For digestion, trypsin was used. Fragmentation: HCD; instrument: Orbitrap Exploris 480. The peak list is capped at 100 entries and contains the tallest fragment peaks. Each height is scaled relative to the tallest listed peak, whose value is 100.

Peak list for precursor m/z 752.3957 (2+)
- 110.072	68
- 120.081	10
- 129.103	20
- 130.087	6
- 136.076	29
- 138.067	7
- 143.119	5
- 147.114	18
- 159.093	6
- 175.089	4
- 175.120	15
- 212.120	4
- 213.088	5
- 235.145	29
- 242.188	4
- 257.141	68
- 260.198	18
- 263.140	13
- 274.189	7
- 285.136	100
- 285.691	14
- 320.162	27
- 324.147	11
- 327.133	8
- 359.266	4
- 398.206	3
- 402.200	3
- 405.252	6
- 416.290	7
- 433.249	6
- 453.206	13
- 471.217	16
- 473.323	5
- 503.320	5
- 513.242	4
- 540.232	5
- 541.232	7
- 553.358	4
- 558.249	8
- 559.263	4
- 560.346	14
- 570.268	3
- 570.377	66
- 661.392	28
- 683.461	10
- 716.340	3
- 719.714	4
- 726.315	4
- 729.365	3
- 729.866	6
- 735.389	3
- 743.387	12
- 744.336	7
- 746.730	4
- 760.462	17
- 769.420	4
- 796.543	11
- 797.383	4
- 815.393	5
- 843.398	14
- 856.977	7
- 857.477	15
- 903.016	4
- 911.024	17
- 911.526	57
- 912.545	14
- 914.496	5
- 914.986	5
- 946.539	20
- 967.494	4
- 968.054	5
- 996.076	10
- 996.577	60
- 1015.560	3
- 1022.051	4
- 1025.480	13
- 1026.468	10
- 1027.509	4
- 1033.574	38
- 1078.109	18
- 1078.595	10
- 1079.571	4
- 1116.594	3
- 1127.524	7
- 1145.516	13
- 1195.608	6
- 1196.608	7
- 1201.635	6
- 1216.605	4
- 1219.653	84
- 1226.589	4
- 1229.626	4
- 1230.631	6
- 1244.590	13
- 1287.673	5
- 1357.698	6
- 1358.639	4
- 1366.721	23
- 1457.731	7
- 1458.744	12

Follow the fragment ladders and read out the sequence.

With a charge of 2+, the precursor at m/z 752.3957 amounts to 1502.777 Da as a neutral molecule.

y series read C-terminus first; origin at water plus a proton (19.018):
y1 147.114: +128.096 = K
y2 260.198: +113.084 = L/I
y3 359.266: +99.068 = V
y4 416.290: +57.024 = G
y5 503.320: +87.030 = S
y6 560.346: +57.026 = G
y7 661.392: +101.046 = T
y8 760.462: +99.070 = V
y9 946.539: +186.077 = W
y10 1033.574: +87.035 = S
y11 1219.653: +186.079 = W
y12 1366.721: +147.068 = F
MH+ exceeds the last y ion by 137.06, corresponding to H

With a proton (1.007) as the starting point, the b ladder from the N-terminus reads:
b2 285.136: +284.129 = a gap consistent with F + H
b3 471.217: +186.081 = W
b4 558.249: +87.032 = S
b5 744.336: +186.087 = W
b6 843.398: +99.062 = V
b 1145.516: +302.118 = an unread stretch
b 1244.590: +99.074 = V
Mass difference, last b ion to MH+ minus H2O: 241.18 = a gap consistent with K + L/I

Match: HFWSWVTGSGVLK, calculated mass 1502.767 Da. Telling L from I takes more than these masses.

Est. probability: 99%
Ion assignments:
285.14 → b2
1219.65 → y11
110.07 → immonium H
257.14 → a2
1033.57 → y10
661.39 → y7
1366.72 → y12
129.10 → y1-H2O
946.54 → y9
260.20 → y2
147.11 → y1
760.46 → y8
471.22 → b3
843.40 → b6
560.35 → y6
453.21 → b3-H2O
1145.52 → b10
1244.59 → b11
743.39 → prec-H2O 2+
120.08 → immonium F
558.25 → b4
744.34 → b5
416.29 → y4
130.09 → y1-NH3
1201.64 → y11-H2O
159.09 → immonium W
503.32 → y5
726.32 → b5-H2O
242.19 → y2-H2O
359.27 → y3
1226.59 → b11-H2O
1015.56 → y10-H2O
Looks chimeric with: VYGLPLRDEGELDLLPGLKR [z=3] - y1 175.12, b2 263.14, b3 320.16, b4 433.25, y4 473.32, y5 570.38, y6 683.46, y7 796.54, b11 1229.63, b13 1457.73